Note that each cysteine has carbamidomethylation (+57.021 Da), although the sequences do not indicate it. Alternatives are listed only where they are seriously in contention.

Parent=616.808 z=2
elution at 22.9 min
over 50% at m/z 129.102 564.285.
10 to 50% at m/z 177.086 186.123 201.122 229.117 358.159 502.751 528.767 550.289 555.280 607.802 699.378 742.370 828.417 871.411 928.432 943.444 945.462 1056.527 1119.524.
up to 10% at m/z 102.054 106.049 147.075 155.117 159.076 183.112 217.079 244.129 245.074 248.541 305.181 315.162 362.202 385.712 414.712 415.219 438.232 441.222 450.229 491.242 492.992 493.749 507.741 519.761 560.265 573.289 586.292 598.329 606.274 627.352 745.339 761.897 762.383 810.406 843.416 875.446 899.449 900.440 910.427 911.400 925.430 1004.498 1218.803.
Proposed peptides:
#1 LDELRDEGKAS - 0.99
Molecular formula: C50H85N15O21
Calculated monoisotopic mass: 1231.6044 Da
Bonds covered: 9 of 10
Source protein: Albumin (ALB, P02768)
Location: 206-216
Species: Homo sapiens
Identified fragments: E immonium = 102.054; y1 = 106.049; y2-H2O = 159.076; y2 = 177.086; int(GK) = 186.123; a2 = 201.122; int(DE-CO) = 217.079; b2 = 229.117; int(DE) = 245.074; y3 = 305.181; b3 = 358.159; y4 = 362.202; y8++ = 438.232; y5 = 491.242; y9-H2O++ = 493.749; y9++ = 502.751; b9-H2O++ = 519.761; b9++ = 528.767; b10-H2O++ = 555.280; y10++ = 560.265; b10++ = 564.285; y6 = 606.274; precursor-H2O++ = 607.802; b6 = 742.370; y7-NH3 = 745.339; a7 = 843.416; b7 = 871.411; y8 = 875.446; a8 = 900.440; b8-H2O = 910.427; b8-NH3 = 911.400; b8 = 928.432; y9 = 1004.498; b9 = 1056.527; y10 = 1119.524

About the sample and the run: The sample analysed here came from Homo sapiens. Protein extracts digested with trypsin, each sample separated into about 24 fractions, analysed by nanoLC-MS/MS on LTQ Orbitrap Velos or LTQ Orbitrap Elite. The method of fragmentation was HCD.